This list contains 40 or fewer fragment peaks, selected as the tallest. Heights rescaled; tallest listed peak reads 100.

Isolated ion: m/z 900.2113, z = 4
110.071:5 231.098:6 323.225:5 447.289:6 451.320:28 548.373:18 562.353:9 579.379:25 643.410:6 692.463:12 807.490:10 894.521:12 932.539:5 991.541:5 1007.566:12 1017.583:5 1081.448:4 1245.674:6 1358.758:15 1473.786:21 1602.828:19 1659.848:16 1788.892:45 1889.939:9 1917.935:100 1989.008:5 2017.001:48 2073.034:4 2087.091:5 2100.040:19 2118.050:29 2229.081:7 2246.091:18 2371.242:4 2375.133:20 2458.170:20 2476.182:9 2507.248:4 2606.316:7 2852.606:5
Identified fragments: 451.32 -> y(1); 579.38 -> y(2); 692.46 -> y(3); 807.49 -> y(4); 894.52 -> y(5); 1017.58 -> b(6); 1245.67 -> b(8); 1358.76 -> b(9); 1473.79 -> b(10); 1602.83 -> b(11); 1659.85 -> b(12); 1788.89 -> b(13); 1917.94 -> b(14); 2017.00 -> b(15); 2118.05 -> b(16); 562.35 -> y(2)-NH3; 991.54 -> y(6)-NH3; 2100.04 -> b(16)-H2O; 2229.08 -> b(17)-H2O; 1889.94 -> a(14); 1989.01 -> a(15); 231.10 -> int(TE)
Interpretation: (tmtpro)-SPQRPFPMIDEGEEVTEETLNSDIQK(tmtpro)
Estimated probability: 99%
Molecular formula: C143[13C]14H251N35[15N]4O54S | Calculated monoisotopic mass: 3596.8165 Da | Explained intensity: 74% | Cleavages seen: 15 of 25 | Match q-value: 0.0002

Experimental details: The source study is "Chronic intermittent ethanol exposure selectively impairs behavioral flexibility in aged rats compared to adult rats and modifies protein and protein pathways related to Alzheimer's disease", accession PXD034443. The origin of the sample is Rattus norvegicus. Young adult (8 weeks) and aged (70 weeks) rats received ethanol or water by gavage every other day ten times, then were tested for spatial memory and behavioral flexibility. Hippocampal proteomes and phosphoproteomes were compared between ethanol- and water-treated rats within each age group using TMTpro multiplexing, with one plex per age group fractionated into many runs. Protease used: trypsin. Spectra from Q Exactive HF.